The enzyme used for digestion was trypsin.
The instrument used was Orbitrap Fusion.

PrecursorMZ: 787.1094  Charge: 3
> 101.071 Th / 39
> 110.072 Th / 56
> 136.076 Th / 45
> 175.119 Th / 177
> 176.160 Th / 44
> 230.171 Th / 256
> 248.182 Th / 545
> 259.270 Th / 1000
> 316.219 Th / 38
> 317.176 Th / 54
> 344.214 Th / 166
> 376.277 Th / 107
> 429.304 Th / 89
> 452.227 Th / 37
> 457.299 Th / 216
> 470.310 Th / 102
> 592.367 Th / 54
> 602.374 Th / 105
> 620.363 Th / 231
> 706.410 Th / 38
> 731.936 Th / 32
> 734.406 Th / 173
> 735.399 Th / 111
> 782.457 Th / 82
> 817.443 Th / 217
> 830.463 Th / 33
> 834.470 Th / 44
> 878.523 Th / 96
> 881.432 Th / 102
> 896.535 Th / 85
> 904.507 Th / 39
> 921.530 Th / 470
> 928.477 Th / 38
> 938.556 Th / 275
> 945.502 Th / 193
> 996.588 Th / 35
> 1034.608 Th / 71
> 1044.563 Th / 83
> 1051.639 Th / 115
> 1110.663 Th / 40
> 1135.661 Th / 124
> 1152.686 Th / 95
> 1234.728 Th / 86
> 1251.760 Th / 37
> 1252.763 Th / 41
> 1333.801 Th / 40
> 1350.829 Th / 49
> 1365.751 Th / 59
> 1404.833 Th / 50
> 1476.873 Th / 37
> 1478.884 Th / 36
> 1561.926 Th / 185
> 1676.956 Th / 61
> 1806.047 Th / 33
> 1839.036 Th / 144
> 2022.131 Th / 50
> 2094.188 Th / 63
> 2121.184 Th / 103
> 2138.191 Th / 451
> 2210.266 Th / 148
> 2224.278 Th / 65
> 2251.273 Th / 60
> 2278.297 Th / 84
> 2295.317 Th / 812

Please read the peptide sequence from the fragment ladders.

The 3+ precursor at m/z 787.1094 corresponds to a neutral mass of 2358.306 Da.

Here is the y series, read from the C-terminus and starting from water plus a proton (19.018):
y1 175.119: +156.101 = R
y(n) 470.310: +295.191 = an open gap
y(n) 938.556: +468.246 = an open gap
y(n) 1051.639: +113.083 = L/I
y(n) 1152.686: +101.047 = T
y(n) 1251.760: +99.074 = V
y(n) 1350.829: +99.069 = V
y(n) 1478.884: +128.055 = Q
MH+ minus the last y ion: 880.43 = an open gap

b ladder, starting at 1.007 for a proton, read from the N-terminus:
b1 344.214: +343.207 = N with the terminal +229.16
b2 457.299: +113.085 = L/I
b3 620.363: +163.064 = Y
b4 734.406: +114.043 = N

b 734.406 plus y 1478.884 differs from the neutral mass plus two protons by 147.03 = M(+15.99)

Sequence with mass gaps: [+229.1629]-NLYNM[+15.9949]QVVTL[468.246 Da][295.191 Da]R. L stands for leucine or isoleucine, which have the same mass.

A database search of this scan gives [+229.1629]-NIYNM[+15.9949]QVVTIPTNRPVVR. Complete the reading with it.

The gap of 468.246 is PTNR, calculated 468.244.
The gap of 295.191 is PVV, calculated 295.190.
Peptide mass: 2358.304 Da (calculated).

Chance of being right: 99%
Explained peaks: immonium Q 101.071; immonium Y 136.076; y1 175.119; whole tag 230.171; a1 316.219; b1 344.214; a2 429.304; b2 457.299; y4 470.310; a3 592.367; b3 620.363; a4 706.410; b4 734.406; b5-CH4SO 817.443; y8-NH3 921.530; y8 938.556; b6-CH4SO 945.502; y9-NH3 1034.608; y9 1051.639; y10-NH3 1135.661; y10 1152.686; y11-NH3 1234.728; y11 1251.760; y11 M+1 1252.763; y12-NH3 1333.801; y12 1350.829; y13 1478.884; y14-CH4SO 1561.926; y16-CH4SO 1839.036; b16-CH4SO 2022.131